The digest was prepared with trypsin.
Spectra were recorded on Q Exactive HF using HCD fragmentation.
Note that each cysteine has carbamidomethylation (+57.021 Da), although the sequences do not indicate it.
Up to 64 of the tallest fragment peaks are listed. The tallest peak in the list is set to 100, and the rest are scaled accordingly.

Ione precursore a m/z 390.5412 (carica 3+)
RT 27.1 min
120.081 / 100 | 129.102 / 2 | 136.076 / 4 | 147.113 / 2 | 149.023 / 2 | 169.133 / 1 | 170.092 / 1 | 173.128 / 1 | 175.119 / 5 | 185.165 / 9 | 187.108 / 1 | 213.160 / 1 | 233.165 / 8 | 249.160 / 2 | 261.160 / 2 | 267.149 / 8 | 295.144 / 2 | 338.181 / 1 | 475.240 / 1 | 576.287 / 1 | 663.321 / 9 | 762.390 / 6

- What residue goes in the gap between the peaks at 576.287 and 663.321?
  They sit 87.034 apart, and that matches serine (S) (residue mass 87.032).

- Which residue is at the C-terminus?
  R (arginine).

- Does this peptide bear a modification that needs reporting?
  No modification to report.

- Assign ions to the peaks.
  y1+ 175.119, y2+ 338.181, y3+ 475.240, y4+ 576.287, y5+ 663.321, y6+ 762.390, b2+ 295.144, a2+ 267.149, IV-CO internal 185.165, VS internal 187.108, IV internal 213.160, FI-CO internal 233.165, FI internal 261.160, immonium F 120.081, immonium Y 136.076

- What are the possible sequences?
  {"FFIVSTHYR": "99%"}